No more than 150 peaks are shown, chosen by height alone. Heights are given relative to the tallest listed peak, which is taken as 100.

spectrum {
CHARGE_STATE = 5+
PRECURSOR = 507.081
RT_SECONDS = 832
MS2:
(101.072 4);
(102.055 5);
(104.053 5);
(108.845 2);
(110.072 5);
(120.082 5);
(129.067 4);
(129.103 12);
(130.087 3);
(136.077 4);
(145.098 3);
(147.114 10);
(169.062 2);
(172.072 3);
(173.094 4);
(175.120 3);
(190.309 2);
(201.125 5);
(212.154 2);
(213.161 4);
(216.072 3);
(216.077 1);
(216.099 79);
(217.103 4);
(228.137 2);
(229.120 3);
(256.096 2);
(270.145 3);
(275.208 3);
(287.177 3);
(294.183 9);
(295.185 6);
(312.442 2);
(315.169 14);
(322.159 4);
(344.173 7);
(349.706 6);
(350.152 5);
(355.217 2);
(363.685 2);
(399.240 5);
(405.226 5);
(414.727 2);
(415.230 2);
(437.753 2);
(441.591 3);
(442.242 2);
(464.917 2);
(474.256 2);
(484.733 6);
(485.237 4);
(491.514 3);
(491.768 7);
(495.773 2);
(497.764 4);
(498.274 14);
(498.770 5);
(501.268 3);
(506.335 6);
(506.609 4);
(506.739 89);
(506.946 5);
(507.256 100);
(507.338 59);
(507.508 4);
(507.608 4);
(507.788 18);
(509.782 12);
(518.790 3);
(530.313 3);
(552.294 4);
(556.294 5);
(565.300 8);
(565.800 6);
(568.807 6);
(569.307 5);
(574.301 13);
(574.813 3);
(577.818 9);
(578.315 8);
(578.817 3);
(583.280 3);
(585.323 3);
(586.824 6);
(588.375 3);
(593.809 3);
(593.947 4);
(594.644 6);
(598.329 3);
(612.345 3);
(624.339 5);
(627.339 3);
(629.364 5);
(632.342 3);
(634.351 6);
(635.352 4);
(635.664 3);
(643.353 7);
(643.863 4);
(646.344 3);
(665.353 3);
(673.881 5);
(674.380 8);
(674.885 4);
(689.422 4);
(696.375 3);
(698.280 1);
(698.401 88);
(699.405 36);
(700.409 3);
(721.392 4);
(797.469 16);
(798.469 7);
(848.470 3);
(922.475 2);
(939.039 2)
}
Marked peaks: 101.072 a1, 102.055 Imm-E, 129.103 y1-H2O, 130.087 y1-NH3, 147.114 y1, 228.137 b2, 275.208 y2, 437.753 y8 2+, 501.268 y10-NH3 2+, 509.782 y10 2+, 565.300 y11-H2O 2+, 565.800 y11-H2O 2+ isotope, 574.301 y11 2+, 577.818 b10-H2O 2+, 578.315 b10-H2O 2+ isotope, 578.817 b10-H2O 2+ 2nd isotope, 586.824 b10 2+, 588.375 y5, 634.351 b11-H2O 2+, 643.353 b11 2+, 689.422 y6
Top hit: QVRVTKEETTIVEGSGQTAEIKK (0.90)
Mods: none
Theoretical neutral mass: 2530.3602 Da
Explained intensity: 14%
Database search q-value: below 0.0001
Protein: Chaperonin GroEL (groEL, A0A8S0XW11)
Protein positions: 320-342
Organism: Acididesulfobacillus acetoxydans

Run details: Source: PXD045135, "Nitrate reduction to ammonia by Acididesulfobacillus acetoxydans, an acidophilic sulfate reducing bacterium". The sample was obtained from Acididesulfobacillus acetoxydans. Conditions of this sample: strain: DSM 29876; material: cells; medium: anoxic basal medium with glycerol and yeast extract; time: mid-exponential phase; treatment: nitrate as electron acceptor (20 mM nitrate). Protease: trypsin. Fragment spectra were generated by HCD and measured on Orbitrap Exploris 480.